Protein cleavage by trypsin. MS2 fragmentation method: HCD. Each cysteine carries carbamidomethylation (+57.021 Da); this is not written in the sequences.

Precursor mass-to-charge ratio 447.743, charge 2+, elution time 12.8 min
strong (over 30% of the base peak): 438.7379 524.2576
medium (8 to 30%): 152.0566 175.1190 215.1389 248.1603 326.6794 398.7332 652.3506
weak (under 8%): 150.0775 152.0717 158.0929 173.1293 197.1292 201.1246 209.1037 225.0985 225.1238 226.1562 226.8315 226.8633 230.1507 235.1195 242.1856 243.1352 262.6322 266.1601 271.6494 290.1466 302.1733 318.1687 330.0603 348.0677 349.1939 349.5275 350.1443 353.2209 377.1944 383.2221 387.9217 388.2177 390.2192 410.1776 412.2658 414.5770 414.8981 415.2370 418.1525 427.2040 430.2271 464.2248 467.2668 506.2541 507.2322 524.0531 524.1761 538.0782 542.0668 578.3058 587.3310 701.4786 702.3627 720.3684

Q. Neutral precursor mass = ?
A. Subtract 1.00728 from the m/z and multiply the result by 2: 893.471 Da.

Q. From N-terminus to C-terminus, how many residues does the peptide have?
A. Number of residues: 7.

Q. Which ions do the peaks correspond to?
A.
- 175.1190: y1 +R
- 290.1466: y2 +D
- 427.2040: y3 +H
- 524.2576: y4 +P
- 262.6322: y4²⁺
- 652.3506: y5 +K
- 326.6794: y5²⁺
- 383.2221: y6²⁺ +L
- 243.1352: b2 +EL
- 720.3684: b6
- 158.0929: y1-NH3
- 410.1776: y3-NH3
- 507.2322: y4-NH3
- 318.1687: y5-NH3²⁺
- 225.1238: b2-H2O
- 353.2209: b3-H2O
- 587.3310: b5-H2O
- 702.3627: b6-H2O
- 215.1389: a2
- 438.7379: prec-H2O²⁺
- 226.1562: internal KP
- 235.1195: internal PH
- 242.1856: internal LK
- 350.1443: internal PHD

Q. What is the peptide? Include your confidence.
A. {"ELKPHDR": "99%"}

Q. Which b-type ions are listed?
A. b2 and b6.

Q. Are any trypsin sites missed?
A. Zero missed sites.

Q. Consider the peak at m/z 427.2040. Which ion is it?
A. The peak at m/z 427.2040 is assigned to y3, which represents the last 3 residues (HDR), charge 1+.